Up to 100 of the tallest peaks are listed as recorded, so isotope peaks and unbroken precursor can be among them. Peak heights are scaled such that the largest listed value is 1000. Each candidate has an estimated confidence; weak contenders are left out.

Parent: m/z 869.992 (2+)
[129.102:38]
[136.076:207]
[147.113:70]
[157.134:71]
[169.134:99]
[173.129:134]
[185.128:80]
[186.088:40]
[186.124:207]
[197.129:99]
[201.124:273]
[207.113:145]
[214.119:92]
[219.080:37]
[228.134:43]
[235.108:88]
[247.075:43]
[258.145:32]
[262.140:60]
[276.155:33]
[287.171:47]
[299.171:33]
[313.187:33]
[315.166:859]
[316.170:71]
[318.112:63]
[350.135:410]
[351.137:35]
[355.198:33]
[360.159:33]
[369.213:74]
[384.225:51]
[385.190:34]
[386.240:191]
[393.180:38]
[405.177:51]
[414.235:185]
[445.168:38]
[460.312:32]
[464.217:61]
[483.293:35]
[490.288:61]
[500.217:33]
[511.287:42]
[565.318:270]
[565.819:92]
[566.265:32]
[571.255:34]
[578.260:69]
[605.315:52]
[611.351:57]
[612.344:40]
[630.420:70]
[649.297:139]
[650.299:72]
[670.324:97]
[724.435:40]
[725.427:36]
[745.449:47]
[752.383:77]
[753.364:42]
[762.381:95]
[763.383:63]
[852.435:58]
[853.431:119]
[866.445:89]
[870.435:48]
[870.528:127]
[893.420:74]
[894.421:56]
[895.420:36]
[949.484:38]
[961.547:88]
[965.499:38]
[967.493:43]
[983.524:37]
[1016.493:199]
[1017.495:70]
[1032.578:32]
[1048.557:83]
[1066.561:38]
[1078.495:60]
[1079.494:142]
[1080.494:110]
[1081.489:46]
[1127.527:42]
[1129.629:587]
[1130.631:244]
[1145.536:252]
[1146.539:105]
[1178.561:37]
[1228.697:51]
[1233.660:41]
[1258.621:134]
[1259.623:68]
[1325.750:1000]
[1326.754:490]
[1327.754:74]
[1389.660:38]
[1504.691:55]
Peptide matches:
  SLNVPVPGMVDAVTVLK: confident
Modifications: none | Formula: C78H135N19O23S | Calculated monoisotopic mass: 1737.9699 Da | Share of listed intensity explained: 52% | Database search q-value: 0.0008 | Protein match: Allophycocyanin subunit alpha-B (apcD, P72870) | Location: 118-134 | Species: Synechocystis sp. | Observed mass: 1737.969 Da | Cleavage: one end was not made by the enzyme
Fragment annotation:
- y1-18, 129.102
- y1, 147.113
- int. VP-28, 169.134
- a2, 173.129
- int. NV-28, 186.124
- int. VP, 197.129
- b2, 201.124
- int. NV, 214.119
- int. LN, 228.134
- a3, 287.171
- b3, 315.166
- b3 isotope, 316.170
- int. VPGM, 385.190
- a4, 386.240
- b4, 414.235
- y4, 460.312
- a5, 483.293
- int. PGMVD, 500.217
- b5, 511.287
- y11^2, 565.318
- y11^2 isotope, 565.819
- int. PGMVDA, 571.255
- y6, 630.420
- y7, 745.449
- y10, 1032.578
- y11, 1129.629
- y11 isotope, 1130.631
- y12, 1228.697
- y13, 1325.750
- y13 isotope, 1326.754
- y13 2nd isotope, 1327.754

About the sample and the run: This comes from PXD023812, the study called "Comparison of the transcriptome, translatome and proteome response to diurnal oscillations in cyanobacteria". Source species: Synechocystis sp. PCC 6803 substr. GT-I. Conditions of this sample: strain: PCC 6803 substrain GT-I; material: cells; medium: BG-11; setting: turbidostat photobioreactor, artificial day-night light regime, 7% CO2. Enzyme used for proteolysis: trypsin. Fragmentation was carried out by HCD, with Q Exactive HF as the instrument.